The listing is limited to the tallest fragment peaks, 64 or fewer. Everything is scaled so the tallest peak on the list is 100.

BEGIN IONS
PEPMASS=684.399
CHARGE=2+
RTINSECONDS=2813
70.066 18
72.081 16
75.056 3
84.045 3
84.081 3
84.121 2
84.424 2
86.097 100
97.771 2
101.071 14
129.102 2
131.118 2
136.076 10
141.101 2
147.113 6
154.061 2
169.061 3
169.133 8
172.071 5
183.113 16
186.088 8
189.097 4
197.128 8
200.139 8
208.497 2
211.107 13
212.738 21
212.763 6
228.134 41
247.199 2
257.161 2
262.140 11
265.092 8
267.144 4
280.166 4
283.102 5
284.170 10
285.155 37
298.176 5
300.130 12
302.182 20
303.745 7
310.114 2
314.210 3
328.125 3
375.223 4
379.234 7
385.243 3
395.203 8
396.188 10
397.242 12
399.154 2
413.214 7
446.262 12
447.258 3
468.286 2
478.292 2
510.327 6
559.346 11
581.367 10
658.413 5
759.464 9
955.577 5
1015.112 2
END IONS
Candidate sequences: {"LNGQPVTVIAIDK": "99%"}
PTMs: none; Monoisotopic mass: 1366.7820 Da; Share of listed intensity explained: 74%; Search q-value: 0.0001; Neutral mass: 1366.783 Da
Fragment assignments:
ion	m/z
y_1	147.11
y_2	262.14
y_3	375.22
y_4	446.26
y_5	559.35
y_6	658.41
y_7	759.46
y_9	955.58
y_9++	478.29
b_2	228.13
b_3	285.16
b_4	413.21
y_1-H2O	129.10
b_2-NH3	211.11
b_3-H2O	267.14
b_4-H2O	395.20
b_4-NH3	396.19
a_2	200.14
a_3	257.16
int(PV-CO)	169.13
int(NG)	172.07
int(GQ)	186.09
int(PV)	197.13
int(PVT-H2O)	280.17
int(PVT)	298.18
int(NGQ)	300.13
int(TVI)	314.21
int(TVIA)	385.24
int(PVTV)	397.24
int(PVTVI)	510.33
int(PVTVIA)	581.37
immonium P	70.07
immonium V	72.08
immonium Q-NH3	84.05
immonium K-NH3	84.08
immonium L/I	86.10
immonium Q	101.07

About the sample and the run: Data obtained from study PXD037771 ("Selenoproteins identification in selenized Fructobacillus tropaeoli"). The biological source of the sample is Fructobacillus tropaeoli. Sample conditions: strain: CRL 2034; material: cell-free extract; medium: MRSf; time: 24 h growth; extract: size-exclusion chromatography selenium peak fraction, trypsin digest. Proteins were digested with trypsin. MS/MS on Q Exactive HF, fragmentation by HCD.